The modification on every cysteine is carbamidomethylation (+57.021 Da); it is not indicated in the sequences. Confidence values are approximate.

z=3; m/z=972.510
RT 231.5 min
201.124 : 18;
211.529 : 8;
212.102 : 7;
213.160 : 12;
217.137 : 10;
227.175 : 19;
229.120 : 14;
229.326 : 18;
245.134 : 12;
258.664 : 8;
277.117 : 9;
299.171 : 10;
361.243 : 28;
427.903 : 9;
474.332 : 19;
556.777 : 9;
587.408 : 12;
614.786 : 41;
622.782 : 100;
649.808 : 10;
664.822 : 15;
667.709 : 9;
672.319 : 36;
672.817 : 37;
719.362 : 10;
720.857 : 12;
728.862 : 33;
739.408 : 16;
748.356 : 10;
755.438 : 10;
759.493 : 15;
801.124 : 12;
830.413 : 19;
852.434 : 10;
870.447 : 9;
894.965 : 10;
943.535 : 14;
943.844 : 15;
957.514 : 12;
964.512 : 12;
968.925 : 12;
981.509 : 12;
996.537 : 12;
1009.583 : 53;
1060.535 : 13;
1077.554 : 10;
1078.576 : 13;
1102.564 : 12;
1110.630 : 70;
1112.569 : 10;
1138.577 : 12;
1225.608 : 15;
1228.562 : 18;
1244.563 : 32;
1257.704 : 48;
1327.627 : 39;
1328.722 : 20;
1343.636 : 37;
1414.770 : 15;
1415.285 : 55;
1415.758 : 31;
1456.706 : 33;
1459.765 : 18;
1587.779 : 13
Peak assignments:
361.243 → y3+ +LTK
474.332 → y4+ +I
587.408 → y5+ +I
759.493 → y7+ +AT
1009.583 → y9+ +SY
1110.630 → y10+ +T
1257.704 → y11+ +F
1328.722 → y12+ +A
1459.765 → y13+ +M
739.408 → b6+
1244.563 → b10+
622.782 → b10++
1343.636 → b11+ +V
672.319 → b11++
1456.706 → b12+ +L
728.862 → b12++
1587.779 → b13+ +M
201.124 → int DL-CO
213.160 → int VL
227.175 → int II
229.120 → int DL
672.817 → b11++ isotope
Putative peptide: [+42.0106]-ADLRQLM[+15.9949]DNEVLMAFTSYATIILTK
Reliability: 0.80
Alternatives: [+42.0106]-ADLRQLMDNEVLM[+15.9949]AFTSYATIILTK (0.10)
The site of the modification is ambiguous.
From protein: Microsomal glutathione S-transferase 1 (Mgst1, Q91VS7); Location: 2-26; Protein's organism: Mus musculus

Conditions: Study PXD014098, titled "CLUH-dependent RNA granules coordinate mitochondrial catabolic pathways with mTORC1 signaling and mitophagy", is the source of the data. Material from Mus musculus was analysed. Recorded for this sample: material: primary hepatocytes; genotype: liver-specific Cluh knockout. The sample was digested using trypsin. The fragmentation method was HCD, and the measurements were made on Q Exactive.